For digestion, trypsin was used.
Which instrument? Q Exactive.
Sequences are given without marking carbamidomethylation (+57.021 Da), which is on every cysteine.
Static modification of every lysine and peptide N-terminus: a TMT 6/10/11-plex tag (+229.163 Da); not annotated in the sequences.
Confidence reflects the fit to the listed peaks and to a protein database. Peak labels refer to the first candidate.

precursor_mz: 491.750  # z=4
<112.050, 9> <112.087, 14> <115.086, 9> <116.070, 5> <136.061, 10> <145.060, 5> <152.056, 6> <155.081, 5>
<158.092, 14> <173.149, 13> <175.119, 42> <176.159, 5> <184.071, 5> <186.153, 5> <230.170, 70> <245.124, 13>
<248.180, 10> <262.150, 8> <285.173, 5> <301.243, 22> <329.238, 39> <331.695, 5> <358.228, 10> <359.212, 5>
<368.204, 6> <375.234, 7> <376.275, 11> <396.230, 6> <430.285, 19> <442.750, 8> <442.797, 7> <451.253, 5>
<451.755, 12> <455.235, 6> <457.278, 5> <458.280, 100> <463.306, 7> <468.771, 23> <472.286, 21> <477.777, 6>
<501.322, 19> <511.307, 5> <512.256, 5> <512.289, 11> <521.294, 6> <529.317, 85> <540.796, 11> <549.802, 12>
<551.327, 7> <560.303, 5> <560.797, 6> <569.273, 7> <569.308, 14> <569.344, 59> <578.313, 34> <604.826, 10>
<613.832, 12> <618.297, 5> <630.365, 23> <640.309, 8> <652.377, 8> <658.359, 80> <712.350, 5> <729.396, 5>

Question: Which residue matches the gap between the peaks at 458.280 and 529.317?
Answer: A difference of 71.037 is observed; it matches alanine (A), residue mass 71.037.

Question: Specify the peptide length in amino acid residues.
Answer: A total of 17 residues.

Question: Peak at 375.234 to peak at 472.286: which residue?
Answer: Subtraction gives 97.052, which matches the residue mass of proline (P) (97.053).

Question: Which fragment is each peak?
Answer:
y1 +R 175.119
y2 +S 262.150
y3 +L 375.234
y4 +P 472.286
y5 +P 569.344
y5²⁺ 285.173
y12²⁺ 618.297
b1 +V 329.238
b2 +E 458.280
b3 +A 529.317
b4 +E 658.359
b5 +A 729.396
y1-NH3 158.092
y2-NH3 245.124
y5-H2O 551.327
y6-H3PO4 652.377
y9-H3PO4²⁺ 468.771
y10-H3PO4²⁺ 512.289
y11-H3PO4²⁺ 540.796
y12-H3PO4²⁺ 569.308
y13-H3PO4²⁺ 604.826
b3-H2O 511.307
a1 301.243
a2 430.285
a3 501.322
a4 630.365
int. GS 145.060
R-NH3 immonium 112.087
cleaved tag 230.170

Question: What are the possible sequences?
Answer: VEAEAGGSGART(+79.97)PPLSR (fairly high)

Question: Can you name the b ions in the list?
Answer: b1, b2, b3, b4 and b5.

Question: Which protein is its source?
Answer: TSC22 domain family protein 4 (TSC22D4, Q9Y3Q8), residues 218 to 234.

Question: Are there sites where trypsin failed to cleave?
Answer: 1 left uncut: after R11.

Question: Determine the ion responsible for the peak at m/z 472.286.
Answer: m/z 472.286, ion y4, the last 4 residues (PLSR), charge 1+.